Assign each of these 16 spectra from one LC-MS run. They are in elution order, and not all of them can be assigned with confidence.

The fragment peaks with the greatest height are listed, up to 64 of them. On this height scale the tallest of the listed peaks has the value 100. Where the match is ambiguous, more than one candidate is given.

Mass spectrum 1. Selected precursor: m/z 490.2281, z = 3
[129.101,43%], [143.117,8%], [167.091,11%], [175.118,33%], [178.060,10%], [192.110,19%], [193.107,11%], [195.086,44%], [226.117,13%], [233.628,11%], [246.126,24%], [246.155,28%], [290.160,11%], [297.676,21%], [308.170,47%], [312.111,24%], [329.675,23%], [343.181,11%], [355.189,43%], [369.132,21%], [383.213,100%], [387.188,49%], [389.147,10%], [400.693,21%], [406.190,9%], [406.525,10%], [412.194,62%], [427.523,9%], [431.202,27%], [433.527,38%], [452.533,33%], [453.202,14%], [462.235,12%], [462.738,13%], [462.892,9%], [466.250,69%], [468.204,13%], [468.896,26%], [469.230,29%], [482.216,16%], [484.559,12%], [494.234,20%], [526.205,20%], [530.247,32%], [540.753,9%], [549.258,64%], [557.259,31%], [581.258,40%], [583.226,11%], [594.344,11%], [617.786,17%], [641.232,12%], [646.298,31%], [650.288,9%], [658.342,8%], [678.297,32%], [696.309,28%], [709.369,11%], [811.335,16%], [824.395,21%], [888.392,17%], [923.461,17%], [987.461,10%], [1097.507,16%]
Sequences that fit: no peptide assigned

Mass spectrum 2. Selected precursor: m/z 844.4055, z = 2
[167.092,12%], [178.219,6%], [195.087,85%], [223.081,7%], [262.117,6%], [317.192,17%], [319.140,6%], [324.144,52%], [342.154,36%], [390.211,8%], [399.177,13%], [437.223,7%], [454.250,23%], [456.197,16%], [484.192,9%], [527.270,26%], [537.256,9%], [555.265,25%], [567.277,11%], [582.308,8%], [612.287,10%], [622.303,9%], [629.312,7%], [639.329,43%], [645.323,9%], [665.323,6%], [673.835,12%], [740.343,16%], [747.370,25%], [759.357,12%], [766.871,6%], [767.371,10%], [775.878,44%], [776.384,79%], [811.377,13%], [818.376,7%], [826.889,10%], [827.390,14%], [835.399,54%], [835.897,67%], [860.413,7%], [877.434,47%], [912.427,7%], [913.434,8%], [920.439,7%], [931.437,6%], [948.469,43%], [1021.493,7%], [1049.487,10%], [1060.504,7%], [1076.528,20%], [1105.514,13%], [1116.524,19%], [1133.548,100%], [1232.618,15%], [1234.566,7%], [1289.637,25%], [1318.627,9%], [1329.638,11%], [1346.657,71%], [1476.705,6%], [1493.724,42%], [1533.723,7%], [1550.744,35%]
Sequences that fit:
* HGFGGVGQATHGQHNR[+28.0313] | probable, 90%
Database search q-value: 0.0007 | Protein: Large ribosomal subunit protein uL3 (rplC, A5FMY1) | Location: 124-139
Annotated peaks: 1133.548 -> y10+, 195.087 -> b2+, 776.384 -> y6+, 1346.657 -> y13+, 835.897 -> precursor-NH3++, 835.399 -> precursor-H2O++, 324.144 -> b3-H2O+, 877.434 -> y7+, 775.878 -> y15++, 639.329 -> y5+, 948.469 -> y8+, 1493.724 -> y14+, 342.154 -> b3+, 1550.744 -> y15+, 527.270 -> a6+, 555.265 -> b6+, 1289.637 -> y12+, 747.370 -> y14++, 454.250 -> y3+, 1076.528 -> y9+, 1116.524 -> y10-NH3+, 317.192 -> y2+, 456.197 -> b5+, 740.343 -> b8+, 1232.618 -> y11+, 399.177 -> b4+, 811.377 -> b9+, 167.092 -> a2+, 759.357 -> y6-NH3+, 673.835 -> y13++, 567.277 -> y10++, 1329.638 -> y13-NH3+, 767.371 -> y15-NH3++, 612.287 -> b7+, 1049.487 -> b11+, 645.323 -> y12++, 622.303 -> y5-NH3+, 537.256 -> b6-H2O+, 582.308 -> y4+, 1021.493 -> a11+, 1533.723 -> y15-NH3+, 437.223 -> y3-NH3+, 912.427 -> b10+, 860.413 -> y7-NH3+, 1234.566 -> b13+, 931.437 -> y8-NH3+, 262.117 -> internal GFG, 766.871 -> y15-H2O++, 1476.705 -> y14-NH3+, 319.140 -> internal GFGG, 665.323 -> y13-NH3++

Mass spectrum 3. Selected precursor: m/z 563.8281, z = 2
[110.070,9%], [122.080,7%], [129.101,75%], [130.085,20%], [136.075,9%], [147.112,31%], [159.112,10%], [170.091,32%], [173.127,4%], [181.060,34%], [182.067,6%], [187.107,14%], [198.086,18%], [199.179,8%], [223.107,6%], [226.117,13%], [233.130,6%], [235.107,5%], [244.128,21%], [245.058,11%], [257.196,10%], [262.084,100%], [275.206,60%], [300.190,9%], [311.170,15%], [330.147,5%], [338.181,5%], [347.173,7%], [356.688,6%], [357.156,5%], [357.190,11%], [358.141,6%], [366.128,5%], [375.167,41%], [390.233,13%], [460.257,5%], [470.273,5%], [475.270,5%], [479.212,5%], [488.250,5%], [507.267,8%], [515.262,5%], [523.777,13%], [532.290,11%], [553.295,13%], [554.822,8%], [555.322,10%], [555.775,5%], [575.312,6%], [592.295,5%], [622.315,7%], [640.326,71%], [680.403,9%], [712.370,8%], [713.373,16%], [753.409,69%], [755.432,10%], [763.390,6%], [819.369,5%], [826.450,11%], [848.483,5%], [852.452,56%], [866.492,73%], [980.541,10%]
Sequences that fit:
* [+26.0157]-VGIRVEGDKK | favoured, 75%
Annotated peaks: 129.101 -> y1-H2O+, 275.206 -> y2+, 852.452 -> b8+, 147.112 -> y1+, 130.085 -> y1-NH3+, 390.233 -> y3+, 555.322 -> precursor-NH3++, 980.541 -> b9+, 257.196 -> y2-H2O+, 680.403 -> b6+, 554.822 -> precursor-H2O++, 338.181 -> y6++

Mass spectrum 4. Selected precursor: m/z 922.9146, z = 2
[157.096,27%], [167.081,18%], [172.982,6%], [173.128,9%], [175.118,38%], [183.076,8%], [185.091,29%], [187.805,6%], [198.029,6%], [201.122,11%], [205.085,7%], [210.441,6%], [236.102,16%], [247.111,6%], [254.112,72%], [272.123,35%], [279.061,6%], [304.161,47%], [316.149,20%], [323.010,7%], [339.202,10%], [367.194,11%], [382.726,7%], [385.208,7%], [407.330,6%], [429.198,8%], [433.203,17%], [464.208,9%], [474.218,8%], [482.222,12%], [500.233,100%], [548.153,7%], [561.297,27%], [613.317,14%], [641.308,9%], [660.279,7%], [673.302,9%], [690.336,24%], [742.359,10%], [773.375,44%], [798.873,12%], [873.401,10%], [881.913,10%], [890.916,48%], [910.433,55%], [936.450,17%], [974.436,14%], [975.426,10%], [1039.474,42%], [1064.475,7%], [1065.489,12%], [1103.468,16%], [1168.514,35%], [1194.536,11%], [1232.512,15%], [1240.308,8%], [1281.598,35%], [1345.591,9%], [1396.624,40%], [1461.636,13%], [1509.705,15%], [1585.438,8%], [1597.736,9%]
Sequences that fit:
* [+26.0157]-ASSLDLEEHM[+15.9949]EKEER | probable, 85%
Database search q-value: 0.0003 | Protein: Hemerythrin HHE cation binding domain protein (Fjoh_4057, A5FCK3) | Location: 124-138
Annotated peaks: 500.233 -> b5+, 254.112 -> b3-H2O+, 910.433 -> y7-CH4SO+, 890.916 -> precursor-CH4SO++, 304.161 -> y2+, 773.375 -> y6-CH4SO+, 1039.474 -> y8-CH4SO+, 1396.624 -> y11-CH4SO+, 175.118 -> y1+, 1168.514 -> y9-CH4SO+, 272.123 -> b3+, 1281.598 -> y10-CH4SO+, 185.091 -> b2+, 561.297 -> y4+, 157.096 -> a2+, 690.336 -> y5+, 316.149 -> internal SLD, 167.081 -> b2-H2O+, 433.203 -> y3+, 1103.468 -> y8+, 1509.705 -> y12-CH4SO+, 1232.512 -> y9+, 613.317 -> b6+, 974.436 -> y7+, 482.222 -> b5-H2O+, 367.194 -> b4-H2O+, 201.122 -> internal SL, 742.359 -> b7+, 173.128 -> internal SL-CO, 1345.591 -> y10+, 641.308 -> y10-CH4SO++, 673.302 -> y10++, 385.208 -> b4+

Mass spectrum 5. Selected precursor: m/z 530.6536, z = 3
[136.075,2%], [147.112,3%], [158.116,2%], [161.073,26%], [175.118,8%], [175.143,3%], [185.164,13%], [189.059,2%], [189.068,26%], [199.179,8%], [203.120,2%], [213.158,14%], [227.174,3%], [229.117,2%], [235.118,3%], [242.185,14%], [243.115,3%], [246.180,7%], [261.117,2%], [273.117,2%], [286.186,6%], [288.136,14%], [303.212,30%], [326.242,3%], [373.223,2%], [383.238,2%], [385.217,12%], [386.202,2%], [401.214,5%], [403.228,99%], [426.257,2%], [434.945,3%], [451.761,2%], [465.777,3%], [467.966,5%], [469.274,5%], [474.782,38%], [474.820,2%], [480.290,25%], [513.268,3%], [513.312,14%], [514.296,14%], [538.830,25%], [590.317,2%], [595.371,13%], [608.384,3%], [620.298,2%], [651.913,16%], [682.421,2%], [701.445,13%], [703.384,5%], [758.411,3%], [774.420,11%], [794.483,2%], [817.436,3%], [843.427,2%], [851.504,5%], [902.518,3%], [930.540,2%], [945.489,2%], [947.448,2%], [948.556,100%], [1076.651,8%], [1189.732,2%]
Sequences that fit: not identified

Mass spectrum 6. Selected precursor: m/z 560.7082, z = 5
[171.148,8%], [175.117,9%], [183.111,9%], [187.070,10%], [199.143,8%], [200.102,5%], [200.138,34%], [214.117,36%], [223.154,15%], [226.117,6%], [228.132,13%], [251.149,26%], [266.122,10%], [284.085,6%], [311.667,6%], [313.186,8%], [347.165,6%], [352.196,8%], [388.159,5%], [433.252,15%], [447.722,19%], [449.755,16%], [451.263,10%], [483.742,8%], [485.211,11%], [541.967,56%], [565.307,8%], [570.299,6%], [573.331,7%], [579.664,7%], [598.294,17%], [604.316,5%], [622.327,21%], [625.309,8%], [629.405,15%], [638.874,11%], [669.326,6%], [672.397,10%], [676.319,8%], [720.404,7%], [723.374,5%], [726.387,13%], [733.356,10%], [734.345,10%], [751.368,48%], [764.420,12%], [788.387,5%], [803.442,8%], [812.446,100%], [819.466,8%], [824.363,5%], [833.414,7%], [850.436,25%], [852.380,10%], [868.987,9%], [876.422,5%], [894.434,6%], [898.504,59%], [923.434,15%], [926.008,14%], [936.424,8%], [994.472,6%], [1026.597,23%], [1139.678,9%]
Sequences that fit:
* HITVNGEVVNIPSYHLKPGDK[+57.0215]VAVR | favoured, 70%
Annotated peaks: 812.446 -> y14++, 898.504 -> y8+, 541.967 -> y14+++, 751.368 -> b7+, 214.117 -> internal VN, 200.138 -> internal NI-CO, 251.149 -> b2+, 850.436 -> b8+, 1026.597 -> y9+, 622.327 -> b6+, 598.294 -> internal PSYHL, 449.755 -> y8++, 629.405 -> y5+, 223.154 -> a2+, 433.252 -> b4-H2O+, 926.008 -> y16++, 726.387 -> internal PSYHLK, 228.132 -> internal NI, 485.211 -> internal PSYH, 638.874 -> y11++, 451.263 -> b4+, 734.345 -> b7-NH3+, 187.070 -> internal GE, 733.356 -> b7-H2O+, 1139.678 -> y10+, 868.987 -> y15++, 175.117 -> y1+, 803.442 -> y14-H2O++, 352.196 -> b3+, 171.148 -> internal VV-CO, 565.307 -> b5+, 313.186 -> internal VVN, 199.143 -> internal VV, 833.414 -> b8-NH3+, 579.664 -> y15+++, 720.404 -> y12++, 311.667 -> b6++, 604.316 -> b6-H2O+, 723.374 -> a7+, 388.159 -> internal SYH

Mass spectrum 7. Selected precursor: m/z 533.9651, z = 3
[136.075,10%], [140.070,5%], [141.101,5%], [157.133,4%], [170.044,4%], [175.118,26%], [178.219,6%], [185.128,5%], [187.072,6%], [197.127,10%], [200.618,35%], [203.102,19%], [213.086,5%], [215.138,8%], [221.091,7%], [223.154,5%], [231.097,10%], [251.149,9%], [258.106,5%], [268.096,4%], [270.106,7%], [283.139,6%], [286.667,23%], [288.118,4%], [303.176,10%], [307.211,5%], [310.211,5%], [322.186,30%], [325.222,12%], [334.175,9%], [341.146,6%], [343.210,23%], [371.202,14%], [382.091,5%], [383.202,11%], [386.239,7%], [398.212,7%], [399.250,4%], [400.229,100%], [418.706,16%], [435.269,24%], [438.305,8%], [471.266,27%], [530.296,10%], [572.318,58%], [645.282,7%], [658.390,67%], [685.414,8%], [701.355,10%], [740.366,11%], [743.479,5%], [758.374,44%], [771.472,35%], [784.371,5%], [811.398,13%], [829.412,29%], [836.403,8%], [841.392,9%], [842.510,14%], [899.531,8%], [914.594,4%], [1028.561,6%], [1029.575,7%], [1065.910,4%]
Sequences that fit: no reliable match

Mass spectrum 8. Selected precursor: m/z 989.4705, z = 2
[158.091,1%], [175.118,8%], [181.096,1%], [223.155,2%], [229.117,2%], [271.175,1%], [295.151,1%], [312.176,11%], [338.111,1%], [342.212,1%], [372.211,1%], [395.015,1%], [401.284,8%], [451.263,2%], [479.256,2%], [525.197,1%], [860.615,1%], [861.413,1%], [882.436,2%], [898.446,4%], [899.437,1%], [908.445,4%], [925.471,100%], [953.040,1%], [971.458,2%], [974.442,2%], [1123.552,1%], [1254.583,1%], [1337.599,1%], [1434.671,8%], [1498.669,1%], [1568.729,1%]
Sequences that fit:
* VEIHPM[+15.9949]MYVALSYDHR at M+1 | probable, 85%
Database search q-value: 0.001 | Protein: Dihydrolipoyllysine-residue succinyltransferase component of 2-oxoglutarate dehydrogenase complex (Fjoh_1255, A5FKI1) | Location: 364-379
Annotated peaks: 312.176 -> y2+, 175.118 -> y1+, 1434.671 -> y12-CH4SO+, 229.117 -> b2+, 479.256 -> b4+, 451.263 -> a4+, 1254.583 -> y10+, 861.413 -> y7+, 158.091 -> y1-NH3+, 1123.552 -> y9+, 1498.669 -> y12+, 295.151 -> y2-NH3+

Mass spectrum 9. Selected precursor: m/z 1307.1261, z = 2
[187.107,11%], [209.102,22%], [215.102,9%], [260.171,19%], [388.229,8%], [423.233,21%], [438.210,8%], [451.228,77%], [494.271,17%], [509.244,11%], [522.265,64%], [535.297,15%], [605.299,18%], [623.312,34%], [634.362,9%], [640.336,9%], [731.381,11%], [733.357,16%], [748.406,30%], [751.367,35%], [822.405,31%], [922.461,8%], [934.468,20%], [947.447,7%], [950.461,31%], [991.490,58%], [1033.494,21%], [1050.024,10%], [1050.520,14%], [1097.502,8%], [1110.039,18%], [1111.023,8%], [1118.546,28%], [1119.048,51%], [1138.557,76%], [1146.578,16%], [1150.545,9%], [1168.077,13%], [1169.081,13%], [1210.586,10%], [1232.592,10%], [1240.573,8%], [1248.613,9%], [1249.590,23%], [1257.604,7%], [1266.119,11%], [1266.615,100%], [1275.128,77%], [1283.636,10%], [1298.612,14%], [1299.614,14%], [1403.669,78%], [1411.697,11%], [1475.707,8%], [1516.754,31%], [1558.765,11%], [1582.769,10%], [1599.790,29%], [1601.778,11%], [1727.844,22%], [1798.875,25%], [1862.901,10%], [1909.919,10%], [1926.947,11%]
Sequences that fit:
* DVVHATQAQM[+15.9949]LHQFGGENVFQGR[+28.0313] | probable, 90%
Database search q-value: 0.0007 | Protein: Aconitase (Fjoh_1951, A5FII7) | Location: 585-607
Annotated peaks: 1266.615 -> y11+, 1403.669 -> y12+, 451.228 -> b4+, 1275.128 -> precursor-CH4SO++, 1138.557 -> y10+, 522.265 -> b5+, 991.490 -> y9+, 1119.048 -> y20-CH4SO++ 13C, 751.367 -> b7+, 623.312 -> b6+, 1516.754 -> y13+, 950.461 -> b9+, 822.405 -> b8+, 748.406 -> y6+, 1599.790 -> y14-CH4SO+, 1118.546 -> y20-CH4SO++, 1249.590 -> y11-NH3+, 1727.844 -> y15-CH4SO+, 209.102 -> internal HA, 423.233 -> a4+, 1033.494 -> b10-CH4SO+, 934.468 -> y8+, 260.171 -> y2+, 605.299 -> b6-H2O+, 494.271 -> a5+, 1146.578 -> b11-CH4SO+, 733.357 -> b7-H2O+, 535.297 -> y4+, 1298.612 -> precursor-NH3++, 1926.947 -> y17-CH4SO+, 187.107 -> a2+, 1411.697 -> b13-CH4SO+, 731.381 -> y6-NH3+, 1558.765 -> b14-CH4SO+, 1862.901 -> y16+, 1210.586 -> b11+, 1283.636 -> b12-CH4SO+, 634.362 -> y5+, 1248.613 -> y11-H2O+, 215.102 -> b2+, 1150.545 -> y20++, 438.210 -> internal HATQ, 1475.707 -> b13+, 388.229 -> y3+, 1097.502 -> b10+

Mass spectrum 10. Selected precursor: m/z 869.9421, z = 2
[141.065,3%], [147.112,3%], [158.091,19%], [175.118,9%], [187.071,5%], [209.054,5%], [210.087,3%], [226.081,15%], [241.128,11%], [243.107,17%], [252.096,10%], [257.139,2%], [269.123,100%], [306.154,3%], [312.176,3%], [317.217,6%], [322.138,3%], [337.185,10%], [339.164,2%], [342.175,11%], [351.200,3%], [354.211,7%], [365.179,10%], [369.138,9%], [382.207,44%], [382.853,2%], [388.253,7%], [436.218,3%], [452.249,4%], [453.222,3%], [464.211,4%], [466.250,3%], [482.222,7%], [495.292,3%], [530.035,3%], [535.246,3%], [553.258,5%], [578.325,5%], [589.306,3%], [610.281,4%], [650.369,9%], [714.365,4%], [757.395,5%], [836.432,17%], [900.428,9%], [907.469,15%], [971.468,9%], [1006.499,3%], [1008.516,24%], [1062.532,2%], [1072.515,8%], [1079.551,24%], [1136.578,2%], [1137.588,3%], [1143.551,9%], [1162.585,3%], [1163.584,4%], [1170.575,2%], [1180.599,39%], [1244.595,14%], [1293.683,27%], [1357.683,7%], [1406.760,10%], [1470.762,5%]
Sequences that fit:
* [+26.0157]-NQLLTATAGEAIM[+15.9949]AHR | probable, 85%
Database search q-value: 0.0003 | Protein: Large ribosomal subunit assembly factor BipA (bipA, A5FA32) | Location: 450-465
Annotated peaks: 269.123 -> b2+, 382.207 -> b3+, 1180.599 -> y12-CH4SO+, 1293.683 -> y13-CH4SO+, 1008.516 -> y10-CH4SO+, 1079.551 -> y11-CH4SO+, 158.091 -> y1-NH3+, 836.432 -> y8-CH4SO+, 907.469 -> y9-CH4SO+, 1244.595 -> y12+, 241.128 -> a2+, 1406.760 -> y14-CH4SO+, 365.179 -> b3-NH3+, 252.096 -> b2-NH3+, 650.369 -> y6-CH4SO+, 1143.551 -> y11+, 900.428 -> y8+, 175.118 -> y1+, 971.468 -> y9+, 1072.515 -> y10+, 354.211 -> a3+, 1357.683 -> y13+, 578.325 -> b5-H2O+, 1470.762 -> y14+, 187.071 -> internal GE, 714.365 -> y6+, 495.292 -> b4+, 466.250 -> y4-CH4SO+, 312.176 -> y2+, 141.065 -> b1+

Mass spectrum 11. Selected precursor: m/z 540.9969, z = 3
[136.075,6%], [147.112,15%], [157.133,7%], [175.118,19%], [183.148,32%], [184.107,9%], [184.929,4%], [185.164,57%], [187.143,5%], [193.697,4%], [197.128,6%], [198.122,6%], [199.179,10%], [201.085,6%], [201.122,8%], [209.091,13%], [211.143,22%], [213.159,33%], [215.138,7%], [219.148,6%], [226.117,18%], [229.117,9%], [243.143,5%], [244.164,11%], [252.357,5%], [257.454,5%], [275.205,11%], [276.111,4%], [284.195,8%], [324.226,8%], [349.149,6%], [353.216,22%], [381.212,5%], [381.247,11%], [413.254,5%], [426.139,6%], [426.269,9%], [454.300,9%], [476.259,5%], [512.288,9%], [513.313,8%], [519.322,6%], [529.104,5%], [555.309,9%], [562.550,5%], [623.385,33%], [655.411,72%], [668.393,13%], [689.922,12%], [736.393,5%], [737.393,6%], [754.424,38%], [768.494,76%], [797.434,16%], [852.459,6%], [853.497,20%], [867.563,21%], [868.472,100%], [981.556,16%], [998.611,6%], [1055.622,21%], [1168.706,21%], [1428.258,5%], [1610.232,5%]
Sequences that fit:
* NKPILGMVIIN[-17.0265]GLKK | favoured, 70%
Annotated peaks: 768.494 -> y7+, 655.411 -> y6+, 754.424 -> b7+, 623.385 -> b6+, 1055.622 -> y10+, 867.563 -> y8+, 1168.706 -> y11+, 853.497 -> b8+, 226.117 -> b2-NH3+, 147.112 -> y1+, 689.922 -> y13++, 381.247 -> internal PILG, 275.205 -> y2+, 512.288 -> internal PILGM, 324.226 -> internal PIL, 284.195 -> internal ILG, 737.393 -> b7-NH3+, 998.611 -> y9+, 381.212 -> internal IIN[-17.0265]G, 243.143 -> b2+

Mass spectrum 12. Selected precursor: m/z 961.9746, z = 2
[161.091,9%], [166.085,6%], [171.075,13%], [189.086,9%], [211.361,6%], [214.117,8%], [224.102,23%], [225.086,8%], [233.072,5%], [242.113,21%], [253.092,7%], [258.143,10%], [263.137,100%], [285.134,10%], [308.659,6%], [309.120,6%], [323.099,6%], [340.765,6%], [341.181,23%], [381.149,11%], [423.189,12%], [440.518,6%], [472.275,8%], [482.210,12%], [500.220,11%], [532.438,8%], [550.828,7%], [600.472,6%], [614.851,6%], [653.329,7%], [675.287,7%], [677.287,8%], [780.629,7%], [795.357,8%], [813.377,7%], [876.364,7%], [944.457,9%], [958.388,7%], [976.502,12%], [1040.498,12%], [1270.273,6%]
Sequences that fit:
* [+42.0106]-QAVVDQTVGGINYLM[+15.9949]EK | uncertain, 40%
Annotated peaks: 341.181 -> b3+, 224.102 -> b2-H2O+, 242.113 -> b2+, 171.075 -> b1+, 976.502 -> y9-CH4SO+, 1040.498 -> y9+, 423.189 -> y3+, 258.143 -> y2-H2O+, 214.117 -> a2+, 225.086 -> b2-NH3+, 472.275 -> y4-CH4SO+, 813.377 -> y6+

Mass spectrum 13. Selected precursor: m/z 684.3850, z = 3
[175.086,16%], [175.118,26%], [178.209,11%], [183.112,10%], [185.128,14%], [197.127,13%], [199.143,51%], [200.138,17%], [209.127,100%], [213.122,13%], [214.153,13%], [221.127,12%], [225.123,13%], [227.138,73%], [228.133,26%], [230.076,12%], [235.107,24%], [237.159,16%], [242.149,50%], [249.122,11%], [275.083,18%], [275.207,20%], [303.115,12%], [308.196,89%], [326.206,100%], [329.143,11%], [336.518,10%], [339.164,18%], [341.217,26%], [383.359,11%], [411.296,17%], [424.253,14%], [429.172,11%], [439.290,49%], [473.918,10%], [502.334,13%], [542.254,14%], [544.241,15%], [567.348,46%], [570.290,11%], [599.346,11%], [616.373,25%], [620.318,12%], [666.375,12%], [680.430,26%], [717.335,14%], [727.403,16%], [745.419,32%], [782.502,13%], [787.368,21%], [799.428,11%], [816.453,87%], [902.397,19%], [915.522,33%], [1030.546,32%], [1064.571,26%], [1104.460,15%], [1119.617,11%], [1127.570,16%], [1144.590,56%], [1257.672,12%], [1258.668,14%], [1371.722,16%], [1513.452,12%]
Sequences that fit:
* [+26.0157]-ISVIQLNLNDVAENNLKK | probable, 90%
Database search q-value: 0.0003 | Protein: Nitrilase/cyanide hydratase and apolipoprotein N-acyltransferase (Fjoh_3416, A5FEE2) | Location: 8-25
Annotated peaks: 326.206 -> b3+, 209.127 -> b2-H2O+, 308.196 -> b3-H2O+, 816.453 -> y7+, 227.138 -> b2+, 1144.590 -> y10+, 199.143 -> a2+, 242.149 -> internal IQ, 439.290 -> b4+, 567.348 -> b5+, 915.522 -> y8+, 745.419 -> y6+, 1030.546 -> y9+, 341.217 -> internal VIQ, 228.133 -> internal LN, 680.430 -> b6+, 616.373 -> y5+, 275.207 -> y2+, 200.138 -> internal LN-CO, 411.296 -> a4+, 727.403 -> y6-H2O+, 1127.570 -> y10-NH3+, 1371.722 -> y12+, 1258.668 -> y11+ 13C, 214.153 -> internal IQ-CO, 502.334 -> y4+, 1257.672 -> y11+, 230.076 -> internal ND, 599.346 -> y5-NH3+, 329.143 -> internal NDV, 799.428 -> y7-NH3+, 429.172 -> internal AENN

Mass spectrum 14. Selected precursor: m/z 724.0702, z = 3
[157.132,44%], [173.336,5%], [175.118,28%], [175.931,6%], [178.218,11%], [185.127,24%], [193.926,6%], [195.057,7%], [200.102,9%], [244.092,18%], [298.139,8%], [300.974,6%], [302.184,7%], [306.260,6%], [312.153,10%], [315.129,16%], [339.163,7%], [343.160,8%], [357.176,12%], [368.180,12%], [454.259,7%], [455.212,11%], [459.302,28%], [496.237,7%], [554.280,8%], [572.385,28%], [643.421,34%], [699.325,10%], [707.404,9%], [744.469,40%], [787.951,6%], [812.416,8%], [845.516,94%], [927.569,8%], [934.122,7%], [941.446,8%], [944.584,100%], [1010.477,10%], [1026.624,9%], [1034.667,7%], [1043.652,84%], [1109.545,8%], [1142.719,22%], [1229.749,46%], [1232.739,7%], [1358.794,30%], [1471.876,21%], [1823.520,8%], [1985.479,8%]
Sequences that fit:
* LAGDAQE[+14.0157]LESVVVTTALGVKR | probable, 85%
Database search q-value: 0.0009 | Protein: SusC-like TonB-dependent receptor (Fjoh_0403, A5FMY7) | Location: 94-114
Annotated peaks: 944.584 -> y9+, 845.516 -> y8+, 1043.652 -> y10+, 1229.749 -> y12+, 157.132 -> a2+, 744.469 -> y7+, 643.421 -> y6+, 1358.794 -> y13+, 175.118 -> y1+, 459.302 -> y4+, 572.385 -> y5+, 185.127 -> b2+, 1142.719 -> y11+, 1471.876 -> y14+, 244.092 -> internal AGD, 315.129 -> internal DAQ, 357.176 -> b4+, 1010.477 -> b10-H2O+, 699.325 -> b7+, 1026.624 -> y10-NH3+, 200.102 -> internal AQ, 1109.545 -> b11-H2O+, 812.416 -> b8+, 343.160 -> internal AQE[+14.0157], 941.446 -> b9+, 339.163 -> b4-H2O+

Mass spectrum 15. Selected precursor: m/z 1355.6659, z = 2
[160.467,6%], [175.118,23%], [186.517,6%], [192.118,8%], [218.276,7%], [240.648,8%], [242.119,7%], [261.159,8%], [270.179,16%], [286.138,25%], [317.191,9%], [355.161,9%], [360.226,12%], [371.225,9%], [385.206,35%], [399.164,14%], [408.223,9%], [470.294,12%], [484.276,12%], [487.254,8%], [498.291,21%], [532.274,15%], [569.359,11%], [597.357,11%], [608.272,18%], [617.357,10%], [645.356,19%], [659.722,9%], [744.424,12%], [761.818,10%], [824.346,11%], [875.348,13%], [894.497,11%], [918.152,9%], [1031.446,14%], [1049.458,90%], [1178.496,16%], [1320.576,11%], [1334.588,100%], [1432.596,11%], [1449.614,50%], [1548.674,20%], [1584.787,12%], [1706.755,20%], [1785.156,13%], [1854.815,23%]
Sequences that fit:
* VLDGLVFLFSAVDGVEPQSETNW[+31.9898]R | probable, 85%
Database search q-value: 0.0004 | Protein: Elongation factor G (fusA, A5FMY3) | Location: 109-132
Annotated peaks: 1334.588 -> y11+, 1049.458 -> y8+, 1449.614 -> y12+, 385.206 -> b4+, 286.138 -> internal LDG, 175.118 -> y1+, 498.291 -> b5+, 1706.755 -> y15+, 1548.674 -> y13+, 608.272 -> y4+, 270.179 -> internal GLV, 1178.496 -> y9+, 1031.446 -> y8-H2O+, 470.294 -> a5+, 744.424 -> b7+, 360.226 -> internal LVF, 569.359 -> a6+, 597.357 -> b6+, 824.346 -> y6+, 1432.596 -> y12-NH3+, 408.223 -> internal FLF, 355.161 -> internal EPQ, 261.159 -> internal FL

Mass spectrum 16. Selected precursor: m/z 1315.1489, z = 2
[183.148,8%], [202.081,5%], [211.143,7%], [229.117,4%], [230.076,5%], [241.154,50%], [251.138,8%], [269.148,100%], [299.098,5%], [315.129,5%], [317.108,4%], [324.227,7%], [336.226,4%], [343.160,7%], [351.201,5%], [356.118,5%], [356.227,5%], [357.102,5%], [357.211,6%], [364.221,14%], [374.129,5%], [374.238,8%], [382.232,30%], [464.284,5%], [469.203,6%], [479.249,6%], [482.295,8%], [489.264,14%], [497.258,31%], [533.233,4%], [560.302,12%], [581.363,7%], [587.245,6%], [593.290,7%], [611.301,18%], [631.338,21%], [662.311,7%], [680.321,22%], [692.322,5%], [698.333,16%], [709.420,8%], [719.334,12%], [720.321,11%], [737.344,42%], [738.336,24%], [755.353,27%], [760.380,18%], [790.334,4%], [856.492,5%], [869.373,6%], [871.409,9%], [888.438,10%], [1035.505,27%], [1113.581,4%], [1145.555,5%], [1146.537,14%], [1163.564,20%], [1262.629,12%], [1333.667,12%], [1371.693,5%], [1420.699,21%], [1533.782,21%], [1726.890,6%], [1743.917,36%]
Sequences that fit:
* [+26.0157]-ELIDNSGMPILSAVQFQEAADQVK | probable, 90%
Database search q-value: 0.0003 | Protein: Succinate--CoA ligase [ADP-forming] subunit beta (sucC, A5FHX8) | Location: 370-393
Annotated peaks: 269.148 -> b2+, 241.154 -> a2+, 737.344 -> b7-H2O+, 1743.917 -> y16+, 497.258 -> b4+, 382.232 -> b3+, 1035.505 -> y9+, 755.353 -> b7+, 680.321 -> b6-H2O+, 631.338 -> y6+, 1420.699 -> y13+, 1533.782 -> y14+, 1163.564 -> y10+, 760.380 -> y7+, 611.301 -> b5+, 698.333 -> b6+, 1146.537 -> y10-NH3+, 364.221 -> b3-H2O+, 489.264 -> y4+, 1262.629 -> y11+, 1333.667 -> y12+, 560.302 -> y5+, 888.438 -> y8+, 871.409 -> y8-NH3+, 183.148 -> internal PI-CO, 251.138 -> b2-H2O+, 482.295 -> internal PILSA, 374.238 -> y3+, 324.227 -> internal PIL, 343.160 -> internal IDN, 593.290 -> b5-H2O+, 211.143 -> internal PI, 581.363 -> internal PILSAV, 1726.890 -> y16-NH3+, 357.211 -> y3-NH3+, 479.249 -> b4-H2O+, 869.373 -> b8-NH3+, 230.076 -> internal DN, 374.129 -> internal DNSG, 202.081 -> internal NS, 356.227 -> y3-H2O+, 299.098 -> internal DNS-H2O, 1145.555 -> y10-H2O+, 315.129 -> internal ADQ, 533.233 -> internal QFQE, 317.108 -> internal DNS, 229.117 -> internal ID

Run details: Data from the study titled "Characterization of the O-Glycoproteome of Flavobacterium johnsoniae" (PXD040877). Source organism: Flavobacterium johnsoniae UW101. Enzyme: trypsin. Acquisition was done on Orbitrap Fusion Lumos.